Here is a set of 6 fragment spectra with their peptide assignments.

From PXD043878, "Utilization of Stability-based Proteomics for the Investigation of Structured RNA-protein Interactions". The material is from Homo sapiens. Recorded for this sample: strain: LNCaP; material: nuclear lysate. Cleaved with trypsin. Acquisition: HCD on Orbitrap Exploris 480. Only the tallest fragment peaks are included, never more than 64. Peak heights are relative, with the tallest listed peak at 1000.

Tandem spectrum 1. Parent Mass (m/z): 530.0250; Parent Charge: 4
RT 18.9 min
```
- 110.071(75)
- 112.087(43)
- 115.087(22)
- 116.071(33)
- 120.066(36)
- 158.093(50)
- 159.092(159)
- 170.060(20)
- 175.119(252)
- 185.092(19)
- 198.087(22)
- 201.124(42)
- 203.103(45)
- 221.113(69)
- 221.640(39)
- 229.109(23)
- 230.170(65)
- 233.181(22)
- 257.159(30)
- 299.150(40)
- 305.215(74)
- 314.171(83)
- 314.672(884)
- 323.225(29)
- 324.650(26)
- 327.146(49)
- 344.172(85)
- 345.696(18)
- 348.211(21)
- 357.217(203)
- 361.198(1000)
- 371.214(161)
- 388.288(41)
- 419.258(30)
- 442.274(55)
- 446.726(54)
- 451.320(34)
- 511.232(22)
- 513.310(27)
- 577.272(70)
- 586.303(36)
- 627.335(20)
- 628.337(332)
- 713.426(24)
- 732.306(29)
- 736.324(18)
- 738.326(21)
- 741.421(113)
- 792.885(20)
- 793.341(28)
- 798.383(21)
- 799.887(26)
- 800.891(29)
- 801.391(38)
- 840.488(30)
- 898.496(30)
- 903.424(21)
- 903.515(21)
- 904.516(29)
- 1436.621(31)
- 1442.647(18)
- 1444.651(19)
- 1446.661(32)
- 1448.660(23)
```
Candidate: [+304.2071]-NRDSDK[+304.2071]TDTDWR
Certainty: 99%
Molecular formula: C76[13C]14H143N23[15N]4O31
Calculated mass: 2116.0794 Da
Bond coverage: 7 of 11
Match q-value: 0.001
Organism: Homo sapiens
Order not shown by the fragments: R2-D3, S4-D5, T7-D8, T9-D10
Annotated peaks:
```
- 110.071(75) <unassigned>
- 112.087(43) <imm. R-NH3>
- 115.087(22) <unassigned>
- 116.071(33) <unassigned>
- 120.066(36) <unassigned>
- 158.093(50) <y1-NH3>
- 159.092(159) <imm. W>
- 170.060(20) <unassigned>
- 175.119(252) <y1>
- 185.092(19) <unassigned>
- 198.087(22) <unassigned>
- 201.124(42) <unassigned>
- 203.103(45) <unassigned>
- 221.113(69) <unassigned>
- 221.640(39) <unassigned>
- 229.109(23) <unassigned>
- 230.170(65) <unassigned>
- 233.181(22) <unassigned>
- 257.159(30) <unassigned>
- 299.150(40) <unassigned>
- 305.215(74) <tag ion>
- 314.171(83) <unassigned>
- 314.672(884) <unassigned>
- 323.225(29) <unassigned>
- 324.650(26) <unassigned>
- 327.146(49) <unassigned>
- 344.172(85) <y2-NH3>
- 345.696(18) <b3²⁺>
- 348.211(21) <unassigned>
- 357.217(203) <unassigned>
- 361.198(1000) <y2>
- 371.214(161) <unassigned>
- 388.288(41) <unassigned>
- 419.258(30) <b1>
- 442.274(55) <unassigned>
- 446.726(54) <b5²⁺>
- 451.320(34) <unassigned>
- 511.232(22) <unassigned>
- 513.310(27) <unassigned>
- 577.272(70) <y4>
- 586.303(36) <b10³⁺>
- 627.335(20) <unassigned>
- 628.337(332) <unassigned>
- 713.426(24) <unassigned>
- 732.306(29) <unassigned>
- 736.324(18) <unassigned>
- 738.326(21) <unassigned>
- 741.421(113) <unassigned>
- 792.885(20) <unassigned>
- 793.341(28) <y6>
- 798.383(21) <unassigned>
- 799.887(26) <unassigned>
- 800.891(29) <unassigned>
- 801.391(38) <unassigned>
- 840.488(30) <unassigned>
- 898.496(30) <unassigned>
- 903.424(21) <unassigned>
- 903.515(21) <unassigned>
- 904.516(29) <unassigned>
- 1436.621(31) <unassigned>
- 1442.647(18) <unassigned>
- 1444.651(19) <unassigned>
- 1446.661(32) <unassigned>
- 1448.660(23) <unassigned>
```

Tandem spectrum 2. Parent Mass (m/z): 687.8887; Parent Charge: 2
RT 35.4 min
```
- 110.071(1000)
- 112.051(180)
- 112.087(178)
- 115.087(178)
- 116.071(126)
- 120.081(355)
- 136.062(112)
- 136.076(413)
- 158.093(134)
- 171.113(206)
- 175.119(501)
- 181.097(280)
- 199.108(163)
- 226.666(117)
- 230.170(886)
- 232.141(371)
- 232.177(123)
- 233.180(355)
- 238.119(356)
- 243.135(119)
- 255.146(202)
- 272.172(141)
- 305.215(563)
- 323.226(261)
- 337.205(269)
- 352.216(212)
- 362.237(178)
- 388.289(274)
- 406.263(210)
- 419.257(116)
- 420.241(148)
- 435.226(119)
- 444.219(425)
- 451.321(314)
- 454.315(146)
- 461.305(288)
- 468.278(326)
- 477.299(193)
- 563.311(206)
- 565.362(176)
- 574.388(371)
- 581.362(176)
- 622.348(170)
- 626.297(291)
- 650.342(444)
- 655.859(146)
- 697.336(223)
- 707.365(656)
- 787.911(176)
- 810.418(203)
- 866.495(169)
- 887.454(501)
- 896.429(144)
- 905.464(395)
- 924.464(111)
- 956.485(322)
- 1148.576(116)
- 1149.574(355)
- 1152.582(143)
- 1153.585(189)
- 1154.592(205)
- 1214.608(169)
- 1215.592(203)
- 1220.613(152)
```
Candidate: [+304.2071]-TAC[+45.9877]AINK[+304.2071]
Certainty: 90%
Molecular formula: C46[13C]14H105N11[15N]4O16S2
Calculated mass: 1373.7656 Da
Bond coverage: 6 of 6
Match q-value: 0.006
Order not shown by the fragments: none
Annotated peaks:
```
- 110.071(1000) <unassigned>
- 112.051(180) <unassigned>
- 112.087(178) <unassigned>
- 115.087(178) <unassigned>
- 116.071(126) <unassigned>
- 120.081(355) <unassigned>
- 136.062(112) <unassigned>
- 136.076(413) <unassigned>
- 158.093(134) <unassigned>
- 171.113(206) <unassigned>
- 175.119(501) <unassigned>
- 181.097(280) <unassigned>
- 199.108(163) <unassigned>
- 226.666(117) <unassigned>
- 230.170(886) <unassigned>
- 232.141(371) <unassigned>
- 232.177(123) <unassigned>
- 233.180(355) <unassigned>
- 238.119(356) <unassigned>
- 243.135(119) <unassigned>
- 255.146(202) <unassigned>
- 272.172(141) <unassigned>
- 305.215(563) <tag ion>
- 323.226(261) <unassigned>
- 337.205(269) <unassigned>
- 352.216(212) <unassigned>
- 362.237(178) <unassigned>
- 388.289(274) <unassigned>
- 406.263(210) <b1>
- 419.257(116) <unassigned>
- 420.241(148) <unassigned>
- 435.226(119) <unassigned>
- 444.219(425) <unassigned>
- 451.321(314) <y1>
- 454.315(146) <unassigned>
- 461.305(288) <unassigned>
- 468.278(326) <unassigned>
- 477.299(193) <b2>
- 563.311(206) <unassigned>
- 565.362(176) <y2>
- 574.388(371) <unassigned>
- 581.362(176) <unassigned>
- 622.348(170) <unassigned>
- 626.297(291) <b3>
- 650.342(444) <unassigned>
- 655.859(146) <unassigned>
- 697.336(223) <b4>
- 707.365(656) <unassigned>
- 787.911(176) <unassigned>
- 810.418(203) <b5>
- 866.495(169) <unassigned>
- 887.454(501) <unassigned>
- 896.429(144) <unassigned>
- 905.464(395) <unassigned>
- 924.464(111) <b6>
- 956.485(322) <unassigned>
- 1148.576(116) <unassigned>
- 1149.574(355) <unassigned>
- 1152.582(143) <unassigned>
- 1153.585(189) <unassigned>
- 1154.592(205) <unassigned>
- 1214.608(169) <unassigned>
- 1215.592(203) <unassigned>
- 1220.613(152) <unassigned>
```

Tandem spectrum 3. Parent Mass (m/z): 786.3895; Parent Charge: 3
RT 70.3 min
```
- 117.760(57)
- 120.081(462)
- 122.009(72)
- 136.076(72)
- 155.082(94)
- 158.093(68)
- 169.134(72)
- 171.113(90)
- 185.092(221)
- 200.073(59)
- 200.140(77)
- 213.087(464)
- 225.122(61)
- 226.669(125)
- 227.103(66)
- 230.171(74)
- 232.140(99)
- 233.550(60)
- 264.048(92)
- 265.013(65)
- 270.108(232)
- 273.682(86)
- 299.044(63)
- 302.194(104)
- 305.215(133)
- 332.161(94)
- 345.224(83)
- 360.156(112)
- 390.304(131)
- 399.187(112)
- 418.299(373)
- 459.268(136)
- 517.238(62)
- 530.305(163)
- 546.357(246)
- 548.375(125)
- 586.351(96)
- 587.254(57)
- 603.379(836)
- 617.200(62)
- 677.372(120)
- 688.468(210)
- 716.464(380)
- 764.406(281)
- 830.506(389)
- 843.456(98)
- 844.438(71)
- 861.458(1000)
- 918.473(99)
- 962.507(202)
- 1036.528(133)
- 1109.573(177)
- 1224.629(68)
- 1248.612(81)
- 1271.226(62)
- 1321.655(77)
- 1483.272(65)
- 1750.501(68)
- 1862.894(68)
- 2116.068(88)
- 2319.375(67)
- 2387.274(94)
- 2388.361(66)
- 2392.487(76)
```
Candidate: [+304.2071]-LQGINC[+45.9877]GPDFTPSFANLGR
Certainty: 99%
Molecular formula: C97[13C]7H162N26[15N]2O30S2
Calculated mass: 2356.1629 Da
Bond coverage: 15 of 18
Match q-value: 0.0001
Organism: Homo sapiens
Order not shown by the fragments: C6-G7, P8-D9, G18-R19
Annotated peaks:
```
- 117.760(57) <unassigned>
- 120.081(462) <imm. F>
- 122.009(72) <unassigned>
- 136.076(72) <unassigned>
- 155.082(94) <internal GP>
- 158.093(68) <y1-NH3>
- 169.134(72) <unassigned>
- 171.113(90) <internal GI>
- 185.092(221) <internal PS>
- 200.073(59) <unassigned>
- 200.140(77) <unassigned>
- 213.087(464) <internal PD>
- 225.122(61) <unassigned>
- 226.669(125) <unassigned>
- 227.103(66) <unassigned>
- 230.171(74) <unassigned>
- 232.140(99) <y2>
- 233.550(60) <unassigned>
- 264.048(92) <internal NC[+45.9877]>
- 265.013(65) <unassigned>
- 270.108(232) <internal GPD>
- 273.682(86) <unassigned>
- 299.044(63) <unassigned>
- 302.194(104) <unassigned>
- 305.215(133) <tag ion>
- 332.161(94) <internal PSF>
- 345.224(83) <y3>
- 360.156(112) <internal PDF>
- 390.304(131) <a1>
- 399.187(112) <unassigned>
- 418.299(373) <b1>
- 459.268(136) <y4>
- 517.238(62) <internal PSFAN>
- 530.305(163) <y5>
- 546.357(246) <b2>
- 548.375(125) <unassigned>
- 586.351(96) <b3-NH3>
- 587.254(57) <unassigned>
- 603.379(836) <b3>
- 617.200(62) <unassigned>
- 677.372(120) <y6>
- 688.468(210) <a4>
- 716.464(380) <b4>
- 764.406(281) <y7>
- 830.506(389) <b5>
- 843.456(98) <y8-H2O>
- 844.438(71) <y8-NH3>
- 861.458(1000) <y8>
- 918.473(99) <unassigned>
- 962.507(202) <y9>
- 1036.528(133) <b7>
- 1109.573(177) <y10>
- 1224.629(68) <unassigned>
- 1248.612(81) <b9>
- 1271.226(62) <unassigned>
- 1321.655(77) <y12>
- 1483.272(65) <unassigned>
- 1750.501(68) <unassigned>
- 1862.894(68) <unassigned>
- 2116.068(88) <unassigned>
- 2319.375(67) <unassigned>
- 2387.274(94) <unassigned>
- 2388.361(66) <unassigned>
- 2392.487(76) <unassigned>
```

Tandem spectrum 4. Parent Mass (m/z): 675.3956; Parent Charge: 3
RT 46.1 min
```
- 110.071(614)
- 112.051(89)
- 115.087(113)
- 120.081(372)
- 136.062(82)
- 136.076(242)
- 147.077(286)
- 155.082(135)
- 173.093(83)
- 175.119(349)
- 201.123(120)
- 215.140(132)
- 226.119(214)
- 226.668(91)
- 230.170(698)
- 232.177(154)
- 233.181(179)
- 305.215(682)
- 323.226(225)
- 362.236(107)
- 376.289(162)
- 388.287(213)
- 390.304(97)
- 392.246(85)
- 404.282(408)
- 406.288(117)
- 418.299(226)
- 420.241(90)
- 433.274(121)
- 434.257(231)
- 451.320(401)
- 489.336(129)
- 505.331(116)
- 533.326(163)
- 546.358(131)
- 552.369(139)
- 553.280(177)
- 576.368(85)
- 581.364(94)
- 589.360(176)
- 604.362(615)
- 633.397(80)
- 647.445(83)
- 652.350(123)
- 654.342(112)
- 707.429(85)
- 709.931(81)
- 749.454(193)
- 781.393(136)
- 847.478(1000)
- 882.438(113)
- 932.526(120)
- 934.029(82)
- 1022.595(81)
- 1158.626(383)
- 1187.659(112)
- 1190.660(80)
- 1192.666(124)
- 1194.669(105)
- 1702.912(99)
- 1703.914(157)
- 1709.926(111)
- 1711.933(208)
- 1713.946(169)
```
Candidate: [+304.2071]-EK[+304.2071]PVDLQNFGLR
Certainty: 90%
Molecular formula: C79[13C]14H152N20[15N]4O25
Calculated mass: 2023.1712 Da
Bond coverage: 5 of 11
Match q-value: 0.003
Organism: Homo sapiens
Order not shown by the fragments: P3-D5, L6-Q7, N8-L11
Annotated peaks:
```
- 110.071(614) <unassigned>
- 112.051(89) <unassigned>
- 115.087(113) <unassigned>
- 120.081(372) <imm. F>
- 136.062(82) <unassigned>
- 136.076(242) <unassigned>
- 147.077(286) <unassigned>
- 155.082(135) <unassigned>
- 173.093(83) <unassigned>
- 175.119(349) <y1>
- 201.123(120) <unassigned>
- 215.140(132) <unassigned>
- 226.119(214) <unassigned>
- 226.668(91) <unassigned>
- 230.170(698) <unassigned>
- 232.177(154) <unassigned>
- 233.181(179) <unassigned>
- 305.215(682) <tag ion>
- 323.226(225) <unassigned>
- 362.236(107) <unassigned>
- 376.289(162) <unassigned>
- 388.287(213) <unassigned>
- 390.304(97) <unassigned>
- 392.246(85) <unassigned>
- 404.282(408) <unassigned>
- 406.288(117) <unassigned>
- 418.299(226) <unassigned>
- 420.241(90) <unassigned>
- 433.274(121) <unassigned>
- 434.257(231) <b1>
- 451.320(401) <unassigned>
- 489.336(129) <unassigned>
- 505.331(116) <unassigned>
- 533.326(163) <unassigned>
- 546.358(131) <unassigned>
- 552.369(139) <unassigned>
- 553.280(177) <unassigned>
- 576.368(85) <unassigned>
- 581.364(94) <unassigned>
- 589.360(176) <b5²⁺>
- 604.362(615) <unassigned>
- 633.397(80) <unassigned>
- 647.445(83) <unassigned>
- 652.350(123) <unassigned>
- 654.342(112) <unassigned>
- 707.429(85) <unassigned>
- 709.931(81) <b7²⁺>
- 749.454(193) <unassigned>
- 781.393(136) <unassigned>
- 847.478(1000) <y7>
- 882.438(113) <unassigned>
- 932.526(120) <unassigned>
- 934.029(82) <unassigned>
- 1022.595(81) <unassigned>
- 1158.626(383) <y10>
- 1187.659(112) <unassigned>
- 1190.660(80) <unassigned>
- 1192.666(124) <unassigned>
- 1194.669(105) <unassigned>
- 1702.912(99) <unassigned>
- 1703.914(157) <unassigned>
- 1709.926(111) <unassigned>
- 1711.933(208) <unassigned>
- 1713.946(169) <unassigned>
```

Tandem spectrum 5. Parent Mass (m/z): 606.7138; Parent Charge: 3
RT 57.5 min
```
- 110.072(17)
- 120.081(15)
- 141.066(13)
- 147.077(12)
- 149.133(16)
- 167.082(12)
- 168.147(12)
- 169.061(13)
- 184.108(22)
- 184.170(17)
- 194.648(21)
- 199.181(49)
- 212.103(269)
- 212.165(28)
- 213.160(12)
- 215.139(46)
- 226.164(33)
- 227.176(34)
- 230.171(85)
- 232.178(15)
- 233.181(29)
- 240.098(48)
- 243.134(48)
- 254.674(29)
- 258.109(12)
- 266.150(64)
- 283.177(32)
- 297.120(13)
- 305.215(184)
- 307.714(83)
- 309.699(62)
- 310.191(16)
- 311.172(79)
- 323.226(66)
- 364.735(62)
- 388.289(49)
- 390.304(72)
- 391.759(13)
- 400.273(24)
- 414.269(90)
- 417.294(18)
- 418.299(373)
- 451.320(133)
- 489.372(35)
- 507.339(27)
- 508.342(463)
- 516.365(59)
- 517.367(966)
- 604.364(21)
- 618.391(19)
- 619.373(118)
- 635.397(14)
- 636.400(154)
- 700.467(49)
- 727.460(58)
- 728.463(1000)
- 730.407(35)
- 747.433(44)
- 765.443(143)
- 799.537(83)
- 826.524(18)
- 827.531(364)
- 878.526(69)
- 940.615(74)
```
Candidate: [+304.2071]-IVPNVLLEQGK[+304.2071]
Certainty: 99%
Molecular formula: C71[13C]14H146N16[15N]4O22
Calculated mass: 1817.1272 Da
Bond coverage: 9 of 10
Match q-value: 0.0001
Organism: Homo sapiens
Order not shown by the fragments: P3-N4
Annotated peaks:
```
- 110.072(17) <unassigned>
- 120.081(15) <unassigned>
- 141.066(13) <unassigned>
- 147.077(12) <unassigned>
- 149.133(16) <unassigned>
- 167.082(12) <unassigned>
- 168.147(12) <unassigned>
- 169.061(13) <unassigned>
- 184.108(22) <internal PN-CO>
- 184.170(17) <unassigned>
- 194.648(21) <unassigned>
- 199.181(49) <internal LL-CO>
- 212.103(269) <internal PN>
- 212.165(28) <unassigned>
- 213.160(12) <internal VL>
- 215.139(46) <internal LE-CO>
- 226.164(33) <y1²⁺>
- 227.176(34) <internal LL>
- 230.171(85) <unassigned>
- 232.178(15) <unassigned>
- 233.181(29) <unassigned>
- 240.098(48) <internal EQ-H2O>
- 243.134(48) <internal LE>
- 254.674(29) <y2²⁺>
- 258.109(12) <internal EQ>
- 266.150(64) <unassigned>
- 283.177(32) <unassigned>
- 297.120(13) <unassigned>
- 305.215(184) <tag ion>
- 307.714(83) <unassigned>
- 309.699(62) <unassigned>
- 310.191(16) <y3-NH3²⁺>
- 311.172(79) <internal VPN>
- 323.226(66) <unassigned>
- 364.735(62) <unassigned>
- 388.289(49) <unassigned>
- 390.304(72) <a1>
- 391.759(13) <unassigned>
- 400.273(24) <unassigned>
- 414.269(90) <unassigned>
- 417.294(18) <unassigned>
- 418.299(373) <b1>
- 451.320(133) <y1>
- 489.372(35) <a2>
- 507.339(27) <unassigned>
- 508.342(463) <y2>
- 516.365(59) <unassigned>
- 517.367(966) <b2>
- 604.364(21) <unassigned>
- 618.391(19) <y3-H2O>
- 619.373(118) <y3-NH3>
- 635.397(14) <unassigned>
- 636.400(154) <y3>
- 700.467(49) <a4>
- 727.460(58) <unassigned>
- 728.463(1000) <b4>
- 730.407(35) <unassigned>
- 747.433(44) <y4-H2O>
- 765.443(143) <y4>
- 799.537(83) <a5>
- 826.524(18) <unassigned>
- 827.531(364) <b5>
- 878.526(69) <y5>
- 940.615(74) <b6>
```

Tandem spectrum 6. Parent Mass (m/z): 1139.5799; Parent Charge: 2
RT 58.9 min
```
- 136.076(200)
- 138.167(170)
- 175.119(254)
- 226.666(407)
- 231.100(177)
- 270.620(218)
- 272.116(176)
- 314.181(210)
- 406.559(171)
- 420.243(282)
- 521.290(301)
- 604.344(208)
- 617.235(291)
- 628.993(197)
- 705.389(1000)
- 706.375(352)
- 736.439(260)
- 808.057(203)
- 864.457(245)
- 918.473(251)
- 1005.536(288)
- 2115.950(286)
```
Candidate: [+304.2071]-DTANWLEINPDTGAISTR
Certainty: 90%
Molecular formula: C92[13C]7H157N25[15N]2O34
Calculated mass: 2277.1562 Da
Bond coverage: 7 of 17
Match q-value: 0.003
Organism: Homo sapiens
Order not shown by the fragments: A3-N4, W5-L6, E7-D11, G13-T17
Annotated peaks:
```
- 136.076(200) <unassigned>
- 138.167(170) <unassigned>
- 175.119(254) <y1>
- 226.666(407) <unassigned>
- 231.100(177) <unassigned>
- 270.620(218) <unassigned>
- 272.116(176) <unassigned>
- 314.181(210) <unassigned>
- 406.559(171) <unassigned>
- 420.243(282) <b1>
- 521.290(301) <b2>
- 604.344(208) <y6>
- 617.235(291) <unassigned>
- 628.993(197) <unassigned>
- 705.389(1000) <y7>
- 706.375(352) <b4>
- 736.439(260) <unassigned>
- 808.057(203) <unassigned>
- 864.457(245) <unassigned>
- 918.473(251) <unassigned>
- 1005.536(288) <b6>
- 2115.950(286) <unassigned>
```